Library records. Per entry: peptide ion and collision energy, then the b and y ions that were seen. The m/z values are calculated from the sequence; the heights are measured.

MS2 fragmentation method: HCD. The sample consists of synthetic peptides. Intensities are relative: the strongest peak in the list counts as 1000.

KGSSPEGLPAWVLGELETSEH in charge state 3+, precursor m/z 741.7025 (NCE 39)
156.0768 : 1000 (y1)
186.1237 : 35 (b2)
285.1194 : 56 (y2)
372.1514 : 119 (y3)
473.1991 : 130 (y4)
602.2416 : 49 (y5)
643.3046 : 35 (b7)
756.3887 : 210 (b8)
901.3898 : 81 (y8)
924.4785 : 190 (b10)
926.4780 : 131 (b18²⁺)
1014.4738 : 40 (y9)
1110.5579 : 46 (b11)
1113.5422 : 27 (y10)

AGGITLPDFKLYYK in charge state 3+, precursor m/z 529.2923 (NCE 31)
129.0659 : 113 (b2)
147.1128 : 57 (y1)
186.0873 : 101 (b3)
299.1714 : 31 (b4)
310.1761 : 64 (y2)
400.2191 : 19 (b5)
431.2471 : 86 (y6²⁺)
473.2395 : 52 (y3)
488.7606 : 22 (y7²⁺)
537.2869 : 1000 (y8²⁺)
586.3235 : 63 (y4)
593.8290 : 141 (y9²⁺)
644.3528 : 159 (y10²⁺)
700.8948 : 25 (y11²⁺)
714.4185 : 35 (y5)
720.3821 : 6 (b13²⁺)
729.4056 : 57 (y12²⁺)
757.9163 : 101 (y13²⁺)
861.4869 : 101 (y6)
976.5139 : 56 (y7)
1073.5667 : 590 (y8)
1186.6506 : 27 (y9)
1287.6984 : 25 (y10)

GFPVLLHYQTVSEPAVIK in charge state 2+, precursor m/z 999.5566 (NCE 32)
147.1128 : 350 (y1)
205.0972 : 72 (b2)
260.1969 : 667 (y2)
302.1499 : 400 (b3)
359.2653 : 214 (y3)
401.2183 : 310 (b4)
430.3024 : 62 (y4)
514.3024 : 476 (b5)
527.3552 : 1000 (y5)
578.8111 : 31 (b10²⁺)
627.3865 : 259 (b6)
656.3978 : 79 (y6)
671.8613 : 25 (b12²⁺)
686.3670 : 291 (y12²⁺)
742.9090 : 68 (y13²⁺)
743.4298 : 351 (y7)
764.4454 : 348 (b7)
784.9090 : 32 (b14²⁺)
799.4510 : 115 (y14²⁺)
820.4276 : 63 (b15²⁺)
842.4982 : 122 (y8)
897.5117 : 324 (y16²⁺)
927.5087 : 246 (b8)
943.5459 : 230 (y9)
1055.5673 : 214 (b9)
1071.6045 : 261 (y10)
1156.6150 : 110 (b10)
1234.6677 : 454 (y11)
1255.6833 : 229 (b11)
1342.7155 : 70 (b12)
1371.7267 : 511 (y12)
1471.7579 : 313 (b13)
1484.8108 : 213 (y13)
1597.8948 : 72 (y14)
1639.8479 : 80 (b15)
1696.9633 : 31 (y15)
1738.9163 : 53 (b16)

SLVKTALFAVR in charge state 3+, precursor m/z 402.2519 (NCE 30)
175.1190 : 323 (y1)
201.1234 : 229 (b2)
246.6501 : 107 (y4²⁺)
265.1708 : 5 (b5²⁺)
274.1874 : 283 (y2)
300.1918 : 47 (b3)
300.6894 : 4 (b6²⁺)
303.1921 : 8 (y5²⁺)
345.2245 : 1000 (y3)
428.2867 : 22 (b4)
453.2820 : 122 (y8²⁺)
492.2929 : 1000 (y4)
502.8162 : 40 (y9²⁺)
529.3344 : 56 (b5)
559.3582 : 4 (y10²⁺)
600.3715 : 237 (b6)
605.3770 : 121 (y5)
676.4141 : 144 (y6)
713.4556 : 96 (b7)
777.4617 : 419 (y7)
860.5240 : 6 (b8)
905.5567 : 20 (y8)

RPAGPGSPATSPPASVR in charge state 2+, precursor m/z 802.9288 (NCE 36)
175.1190 : 1000 (y1)
623.3260 : 204 (b7)
626.3621 : 393 (y6)
666.3387 : 123 (b15²⁺)
713.3940 : 107 (y7)
791.4158 : 136 (b9)
885.4789 : 82 (y9)
892.4636 : 122 (b10)
979.4955 : 706 (b11)
982.5316 : 502 (y10)
1223.6378 : 99 (y13)
1244.6382 : 125 (b14)
1280.6593 : 164 (y14)
1351.6964 : 133 (y15)
1430.7386 : 130 (b16)
1448.7493 : 562 (y16)

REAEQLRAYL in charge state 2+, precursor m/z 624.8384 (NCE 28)
132.1019 : 493 (y1)
286.1510 : 246 (b2)
295.1652 : 379 (y2)
442.2408 : 1000 (b7²⁺)
477.7594 : 256 (b8²⁺)
486.2307 : 505 (b4)
522.3035 : 120 (y4)
559.2911 : 930 (b9²⁺)
614.2892 : 306 (b5)
635.3875 : 137 (y5)
727.3734 : 172 (b6)
763.4461 : 445 (y6)
963.5258 : 398 (y8)
1092.5684 : 486 (y9)

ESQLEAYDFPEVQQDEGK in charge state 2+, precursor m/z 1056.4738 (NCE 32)
147.1128 : 14 (y1)
204.1343 : 85 (y2)
217.0819 : 14 (b2)
333.1768 : 64 (y3)
345.1405 : 281 (b3)
448.2038 : 132 (y4)
458.2245 : 144 (b4)
515.2460 : 11 (y9²⁺)
576.2624 : 240 (y5)
587.2672 : 85 (b5)
658.3043 : 81 (b6)
704.3210 : 285 (y6)
803.3893 : 235 (y7)
821.3676 : 33 (b7)
932.4319 : 58 (y8)
936.3945 : 25 (b8)
1029.4847 : 1000 (y9)
1083.4629 : 19 (b9)
1176.5531 : 422 (y10)
1291.5801 : 345 (y11)
1454.6434 : 297 (y12)
1525.6805 : 267 (y13)
1654.7231 : 139 (y14)
1767.8071 : 38 (y15)

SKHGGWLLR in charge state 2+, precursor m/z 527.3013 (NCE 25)
175.1190 : 32 (y1)
216.1343 : 151 (b2)
288.2030 : 13 (y2)
353.1932 : 54 (b3)
401.2871 : 8 (y3)
410.2146 : 16 (b4)
419.7378 : 1000 (y7²⁺)
440.2454 : 5 (b8²⁺)
467.2361 : 8 (b5)
483.7852 : 33 (y8²⁺)
587.3664 : 13 (y4)
644.3879 : 43 (y5)
653.3154 : 7 (b6)
701.4093 : 264 (y6)
766.3995 : 3 (b7)
838.4683 : 253 (y7)
879.4835 : 17 (b8)